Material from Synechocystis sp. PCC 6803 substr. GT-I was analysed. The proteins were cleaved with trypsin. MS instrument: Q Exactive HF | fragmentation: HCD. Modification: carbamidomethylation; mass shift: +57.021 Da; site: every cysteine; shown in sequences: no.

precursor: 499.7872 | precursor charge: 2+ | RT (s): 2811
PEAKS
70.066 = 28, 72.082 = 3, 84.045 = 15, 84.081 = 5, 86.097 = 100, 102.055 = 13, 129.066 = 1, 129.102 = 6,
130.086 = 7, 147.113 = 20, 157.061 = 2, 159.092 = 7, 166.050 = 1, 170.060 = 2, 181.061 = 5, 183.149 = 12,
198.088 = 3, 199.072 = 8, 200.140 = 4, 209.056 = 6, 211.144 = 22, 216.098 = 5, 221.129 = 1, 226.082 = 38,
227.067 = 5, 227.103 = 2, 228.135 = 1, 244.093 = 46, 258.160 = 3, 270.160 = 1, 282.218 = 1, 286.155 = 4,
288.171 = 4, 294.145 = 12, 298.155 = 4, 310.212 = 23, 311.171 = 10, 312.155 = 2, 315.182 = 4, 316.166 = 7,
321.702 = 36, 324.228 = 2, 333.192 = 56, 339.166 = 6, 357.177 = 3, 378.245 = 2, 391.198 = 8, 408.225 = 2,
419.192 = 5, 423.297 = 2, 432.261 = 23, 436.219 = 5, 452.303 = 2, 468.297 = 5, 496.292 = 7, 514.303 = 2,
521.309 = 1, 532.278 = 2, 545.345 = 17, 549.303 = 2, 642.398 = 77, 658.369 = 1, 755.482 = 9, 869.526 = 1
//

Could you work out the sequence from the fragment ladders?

Since the precursor at m/z 499.7872 has charge 2+, its neutral mass is 997.560 Da.

Starting from water plus a proton (19.018), the y series reads from the C-terminus:
y1 147.113: +128.095 = K
y2 333.192: +186.079 = W
y3 432.261: +99.069 = V
y4 545.345: +113.084 = L/I
y5 642.398: +97.053 = P
y6 755.482: +113.084 = L/I
y7 869.526: +114.044 = N
Last y -> MH+ (whole peptide): 129.04 = E

From the N-terminus, the b series, with one proton (1.007) as its origin:
b2 244.093: +243.086 = a gap (could be D + Q, or E + N, or G + W, in either order)
b3 357.177: +113.084 = L/I

Peptide match ENLPLVWK; calc. mass 997.560 Da. The ladders do not distinguish L from I.

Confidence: high
Fragment matches:
y1 147.113
y2 333.192
y3 432.261
y4 545.345
y5 642.398
y5²⁺ 321.702
y6 755.482
y6²⁺ 378.245
y7 869.526
b2 244.093
b3 357.177
y1-H2O 129.102
y1-NH3 130.086
y2-H2O 315.182
y2-NH3 316.166
b2-H2O 226.082
b2-NH3 227.067
b3-H2O 339.166
b4-H2O 436.219
b5-H2O 549.303
a1 102.055
a2 216.098
internal LP-CO 183.149
internal NL-CO 200.140
internal LP 211.144
internal NL 228.135
internal VW-CO 258.160
internal VW 286.155
internal PLV 310.212
internal LPL 324.228
internal LPLV 423.297
internal PLVW 496.292
imm(P) 70.066
imm(V) 72.082
imm(E-H2O) 84.045
imm(K-NH3) 84.081
imm(L/I) 86.097
imm(W) 159.092